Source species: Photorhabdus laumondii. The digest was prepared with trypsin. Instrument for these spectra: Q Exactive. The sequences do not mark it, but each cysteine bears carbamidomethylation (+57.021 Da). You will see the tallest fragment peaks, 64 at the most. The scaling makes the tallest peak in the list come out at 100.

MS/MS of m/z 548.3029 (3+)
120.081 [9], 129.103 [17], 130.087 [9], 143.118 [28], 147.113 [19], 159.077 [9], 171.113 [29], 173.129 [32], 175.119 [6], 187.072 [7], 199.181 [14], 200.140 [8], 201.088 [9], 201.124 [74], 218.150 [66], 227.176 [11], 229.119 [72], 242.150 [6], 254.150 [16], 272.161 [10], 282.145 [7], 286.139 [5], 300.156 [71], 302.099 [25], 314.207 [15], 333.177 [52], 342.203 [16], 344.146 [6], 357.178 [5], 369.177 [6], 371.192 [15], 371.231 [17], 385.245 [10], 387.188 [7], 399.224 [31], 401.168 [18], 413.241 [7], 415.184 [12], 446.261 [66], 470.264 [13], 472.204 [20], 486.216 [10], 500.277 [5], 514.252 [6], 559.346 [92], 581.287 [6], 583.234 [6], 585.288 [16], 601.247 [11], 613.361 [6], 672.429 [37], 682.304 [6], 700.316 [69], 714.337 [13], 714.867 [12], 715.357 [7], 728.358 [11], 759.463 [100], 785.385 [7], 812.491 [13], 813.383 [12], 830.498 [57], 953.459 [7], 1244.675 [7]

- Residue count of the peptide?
  It has 16 residues.

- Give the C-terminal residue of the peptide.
  Lysine, symbol K.

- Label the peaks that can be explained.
  y1-H2O+ = 129.10; y1-NH3+ = 130.09; int(AV-CO) = 143.12; y1+ = 147.11; int(AS) = 159.08; int(AV) = 171.11; int(AD) = 187.07; int(LI-CO) = 199.18; y2-H2O+ = 200.14; int(EA) = 201.09; a2+ = 201.12; y2+ = 218.15; int(LI) = 227.18; b2+ = 229.12; int(AVA) = 242.15; a3+ = 272.16; b3-H2O+ = 282.15; int(VAD) = 286.14; b3+ = 300.16; int(ADD) = 302.10; int(SLI) = 314.21; y3+ = 333.18; int(ILD) = 342.20; int(DDL) = 344.15; int(AVAD) = 357.18; int(EAVA) = 371.19; y7-H2O++ = 371.23; int(LASL) = 385.25; int(DLAS) = 387.19; b4+ = 399.22; int(VADD) = 401.17; int(ILDA) = 413.24; int(ADDL) = 415.18; y4+ = 446.26; b5+ = 470.26; y5+ = 559.35; b6+ = 585.29; y6+ = 672.43; b7-H2O+ = 682.30; b7+ = 700.32; y7+ = 759.46; y8-H2O+ = 812.49; y8+ = 830.50; b10-H2O+ = 953.46; y12+ = 1244.68

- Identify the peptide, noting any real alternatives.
  1. VEAVADDLASLILDAK (0.99)